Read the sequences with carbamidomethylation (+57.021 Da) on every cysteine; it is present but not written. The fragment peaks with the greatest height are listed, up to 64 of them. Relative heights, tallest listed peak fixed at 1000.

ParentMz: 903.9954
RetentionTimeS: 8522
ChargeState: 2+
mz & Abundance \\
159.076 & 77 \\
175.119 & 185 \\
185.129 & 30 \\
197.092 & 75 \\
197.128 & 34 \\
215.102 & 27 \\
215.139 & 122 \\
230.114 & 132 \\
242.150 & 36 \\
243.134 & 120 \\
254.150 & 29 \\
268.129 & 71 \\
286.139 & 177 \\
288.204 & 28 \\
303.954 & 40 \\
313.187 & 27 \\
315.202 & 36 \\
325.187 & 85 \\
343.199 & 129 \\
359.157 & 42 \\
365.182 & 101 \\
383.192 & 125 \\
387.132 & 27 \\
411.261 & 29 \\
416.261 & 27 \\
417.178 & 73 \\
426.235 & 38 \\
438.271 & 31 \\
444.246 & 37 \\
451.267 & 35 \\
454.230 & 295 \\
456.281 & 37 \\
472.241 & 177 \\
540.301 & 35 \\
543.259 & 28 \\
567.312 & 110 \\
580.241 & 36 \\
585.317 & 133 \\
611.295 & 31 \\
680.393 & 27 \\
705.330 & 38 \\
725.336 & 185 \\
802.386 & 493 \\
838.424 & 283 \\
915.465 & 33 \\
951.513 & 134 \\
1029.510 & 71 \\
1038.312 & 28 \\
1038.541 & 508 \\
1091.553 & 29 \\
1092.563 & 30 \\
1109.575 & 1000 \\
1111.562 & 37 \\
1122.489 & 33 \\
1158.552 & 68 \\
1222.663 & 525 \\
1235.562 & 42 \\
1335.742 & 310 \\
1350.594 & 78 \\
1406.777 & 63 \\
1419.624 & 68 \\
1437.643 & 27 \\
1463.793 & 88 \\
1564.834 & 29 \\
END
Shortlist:
1) ELTGALIASLINCYIR, 0.99
Chemical formula: C80H135N21O24S
Calculated monoisotopic mass: 1805.9710 Da
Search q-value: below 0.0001
Observed mass: 1805.976 Da
Order taken from the database: E1-L2
Explained peaks: 159.076: int. TG, 175.119: y1, 185.129: int. AL, 215.139: a2, 230.114: int. TGA, 242.150: int. GAL, 243.134: b2, 288.204: y2, 343.199: int. LTGA, 383.192: b4-H2O, 444.246: a5, 451.267: y3, 454.230: b5-H2O, 472.241: b5, 567.312: b6-H2O, 585.317: b6, 611.295: y4, 680.393: b7-H2O, 725.336: y5, 838.424: y6, 951.513: y7, 1038.541: y8, 1091.553: y9-H2O, 1092.563: y9-NH3, 1109.575: y9, 1222.663: y10, 1335.742: y11, 1406.777: y12, 1463.793: y13, 1564.834: y14

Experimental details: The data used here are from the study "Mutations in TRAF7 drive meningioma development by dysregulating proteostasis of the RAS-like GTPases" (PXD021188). Sample from Homo sapiens. Recorded for this sample: material: primary meningeal cells; extract: tryptic digest, total proteome. Proteins were subjected to digestion with trypsin. Recorded on Q Exactive HF.